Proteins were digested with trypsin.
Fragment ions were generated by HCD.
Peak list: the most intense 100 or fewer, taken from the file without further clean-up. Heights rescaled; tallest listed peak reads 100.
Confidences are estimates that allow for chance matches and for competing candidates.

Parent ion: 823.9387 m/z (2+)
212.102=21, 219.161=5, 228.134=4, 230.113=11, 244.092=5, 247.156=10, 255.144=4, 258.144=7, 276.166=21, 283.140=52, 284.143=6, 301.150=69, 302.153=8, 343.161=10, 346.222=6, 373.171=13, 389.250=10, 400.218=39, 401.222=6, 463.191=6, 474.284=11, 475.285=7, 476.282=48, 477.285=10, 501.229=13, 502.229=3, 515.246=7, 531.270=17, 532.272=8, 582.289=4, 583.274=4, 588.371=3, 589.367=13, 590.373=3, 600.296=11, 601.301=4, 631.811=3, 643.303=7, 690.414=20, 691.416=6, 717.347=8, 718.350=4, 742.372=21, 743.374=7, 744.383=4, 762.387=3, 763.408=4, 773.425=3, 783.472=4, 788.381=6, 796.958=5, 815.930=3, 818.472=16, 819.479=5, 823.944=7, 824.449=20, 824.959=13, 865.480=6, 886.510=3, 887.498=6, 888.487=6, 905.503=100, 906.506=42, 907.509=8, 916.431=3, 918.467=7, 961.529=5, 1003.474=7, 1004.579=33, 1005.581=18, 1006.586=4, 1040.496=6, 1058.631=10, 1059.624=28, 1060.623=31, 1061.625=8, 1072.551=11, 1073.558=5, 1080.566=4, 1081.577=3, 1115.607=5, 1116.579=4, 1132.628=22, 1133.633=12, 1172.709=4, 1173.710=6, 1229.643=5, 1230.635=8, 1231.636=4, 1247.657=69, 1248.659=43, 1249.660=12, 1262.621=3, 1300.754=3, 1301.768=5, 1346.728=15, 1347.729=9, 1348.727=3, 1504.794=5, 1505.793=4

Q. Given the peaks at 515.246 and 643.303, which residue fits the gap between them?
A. Observed difference: 128.057. Matching residue: glutamine (Q). Residue mass: 128.059.

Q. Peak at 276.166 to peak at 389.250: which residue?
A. Spacing 113.084 -> leucine or isoleucine (L/I), residue mass 113.084.

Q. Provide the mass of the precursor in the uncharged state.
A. Applying (m/z − 1.00728) × 2 yields 1645.863 Da.

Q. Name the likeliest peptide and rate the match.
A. (+43.01)-VSAVDQVSQTISLTR, probability 99%

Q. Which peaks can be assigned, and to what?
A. 212.102 -> b2-H2O, 228.134 -> QV internal, 230.113 -> b2, 244.092 -> DQ internal, 258.144 -> SAV internal, 276.166 -> y2, 283.140 -> b3-H2O, 284.143 -> b3-H2O iso1, 301.150 -> b3, 302.153 -> b3 iso1, 343.161 -> VDQ internal, 373.171 -> SAVD internal, 389.250 -> y3, 400.218 -> b4, 401.222 -> b4 iso1, 476.282 -> y4, 477.285 -> y4 iso1, 515.246 -> b5, 589.367 -> y5, 590.373 -> y5 iso1, 643.303 -> b6, 690.414 -> y6, 691.416 -> y6 iso1, 742.372 -> b7, 743.374 -> b7 iso1, 744.383 -> b7 iso2, 818.472 -> y7, 819.479 -> y7 iso1, 887.498 -> y8-H2O, 905.503 -> y8, 906.506 -> y8 iso1, 907.509 -> y8 iso2, 1004.579 -> y9, 1005.581 -> y9 iso1, 1006.586 -> y9 iso2, 1040.496 -> b10-H2O, 1115.607 -> y10-NH3, 1132.628 -> y10, 1133.633 -> y10 iso1, 1229.643 -> y11-H2O, 1230.635 -> y11-NH3, 1231.636 -> y11-NH3 iso1, 1247.657 -> y11, 1248.659 -> y11 iso1, 1249.660 -> y11 iso2, 1346.728 -> y12, 1347.729 -> y12 iso1, 1348.727 -> y12 iso2, 1504.794 -> y14, 1505.793 -> y14 iso1

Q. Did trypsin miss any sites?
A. No missed cleavages.